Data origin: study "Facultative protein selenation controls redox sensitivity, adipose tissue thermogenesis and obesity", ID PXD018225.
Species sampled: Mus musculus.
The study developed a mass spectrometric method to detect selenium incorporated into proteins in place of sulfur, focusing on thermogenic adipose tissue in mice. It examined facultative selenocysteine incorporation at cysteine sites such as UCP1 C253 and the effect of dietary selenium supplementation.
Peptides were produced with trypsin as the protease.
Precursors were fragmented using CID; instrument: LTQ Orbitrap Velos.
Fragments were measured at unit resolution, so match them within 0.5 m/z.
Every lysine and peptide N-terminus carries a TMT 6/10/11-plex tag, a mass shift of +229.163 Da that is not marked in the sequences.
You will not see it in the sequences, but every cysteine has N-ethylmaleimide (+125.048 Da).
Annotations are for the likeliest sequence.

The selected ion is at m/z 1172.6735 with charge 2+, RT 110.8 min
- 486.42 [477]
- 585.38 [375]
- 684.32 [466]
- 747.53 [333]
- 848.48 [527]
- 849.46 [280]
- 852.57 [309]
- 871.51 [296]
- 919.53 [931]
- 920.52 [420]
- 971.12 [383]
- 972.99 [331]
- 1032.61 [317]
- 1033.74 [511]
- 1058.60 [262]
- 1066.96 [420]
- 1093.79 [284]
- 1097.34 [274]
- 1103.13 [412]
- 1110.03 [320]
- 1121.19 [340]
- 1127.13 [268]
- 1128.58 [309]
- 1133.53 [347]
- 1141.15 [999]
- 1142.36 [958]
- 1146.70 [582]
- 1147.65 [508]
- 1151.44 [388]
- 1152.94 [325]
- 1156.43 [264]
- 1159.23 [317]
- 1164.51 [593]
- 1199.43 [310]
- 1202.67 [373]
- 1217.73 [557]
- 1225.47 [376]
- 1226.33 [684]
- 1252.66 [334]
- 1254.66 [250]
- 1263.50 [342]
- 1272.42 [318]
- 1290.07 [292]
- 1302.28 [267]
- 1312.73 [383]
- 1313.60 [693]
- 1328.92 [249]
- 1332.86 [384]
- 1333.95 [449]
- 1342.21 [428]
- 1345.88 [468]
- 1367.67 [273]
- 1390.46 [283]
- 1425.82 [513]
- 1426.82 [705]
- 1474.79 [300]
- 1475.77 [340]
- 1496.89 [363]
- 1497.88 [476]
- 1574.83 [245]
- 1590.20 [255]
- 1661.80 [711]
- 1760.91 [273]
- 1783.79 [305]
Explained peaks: 747.53: y4 | 848.48: y5 +T | 919.53: y6 +A | 1032.61: y7 +L | 1345.88: y10 +EAL | 1474.79: y11 +E | 486.42: b2 +QQ | 585.38: b3 +V | 684.32: b4 +V | 1128.58: b8 | 1312.73: b10 +AL | 1425.82: b11 +L | 1496.89: b12 +A | 871.51: y14-H2O^2+ | 852.57: b6-H2O | 849.46: y5 isotope | 920.52: y6 isotope | 1475.77: y11 isotope
Proposed sequence: QQVVSVEEALLATGQWK
Reliability: 99%
Mods: only the fixed ones
Formula: C100[13C]8H176N24[15N]2O31
Theoretical neutral mass: 2343.3204 Da
Precursor mass error: +5.1 ppm
Matched intensity: 28%
Cleavages seen: 10 of 16
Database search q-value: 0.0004
Protein: Thrombospondin-1 (Thbs1, P35441)
Neutral mass: 2343.332 Da
Residues whose order the peaks leave open: Q1-Q2, S5-V6, A9-L10, G14-K17